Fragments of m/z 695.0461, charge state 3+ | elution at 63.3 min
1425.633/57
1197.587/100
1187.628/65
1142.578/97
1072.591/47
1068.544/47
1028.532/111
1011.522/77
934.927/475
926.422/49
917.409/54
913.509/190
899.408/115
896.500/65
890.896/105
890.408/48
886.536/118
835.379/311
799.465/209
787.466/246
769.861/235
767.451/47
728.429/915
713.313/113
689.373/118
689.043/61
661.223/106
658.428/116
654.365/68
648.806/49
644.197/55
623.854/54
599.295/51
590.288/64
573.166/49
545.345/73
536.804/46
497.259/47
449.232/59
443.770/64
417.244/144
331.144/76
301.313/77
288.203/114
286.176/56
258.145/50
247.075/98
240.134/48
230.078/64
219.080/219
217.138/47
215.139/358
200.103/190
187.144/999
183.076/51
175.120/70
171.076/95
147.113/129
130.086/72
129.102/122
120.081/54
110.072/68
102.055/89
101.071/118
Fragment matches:
147.113,y1 +K
545.345,y4 +ERL
658.428,y5 +I
787.466,y6 +E
886.536,y7 +V
443.770,y7^2
1072.591,y9 +GE
536.804,y9^2
1187.628,y10 +D
654.365,b5
767.451,b6 +L
896.500,b7 +E
1011.522,b8 +D
1068.544,b9 +G
1197.587,b10 +E
599.295,b10^2
129.102,y1-H2O
130.086,y1-NH3
497.259,b8-H2O^2
590.288,b10-H2O^2
101.071,a1
689.043,precursor-H2O^3
689.373,precursor-NH3^3
102.055,E immonium
Call: QLRQQLEDGEVEIERLK (confidence 99%)
Modified residues: none | Formula: C88H151N27O31 | Theoretical neutral mass: 2082.1069 Da | Bonds covered: 10 of 16 | Residues the ladder does not order: Q1-Q5, E14-L16

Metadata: Organism(s): Mus musculus. Recorded for this sample: strain: C57BL/10J; extract: SDS lysate, MED FASP LysC and trypsin digest. Digestion protease: trypsin. The measurements used Q Exactive HF as the mass spectrometer and HCD for fragmentation.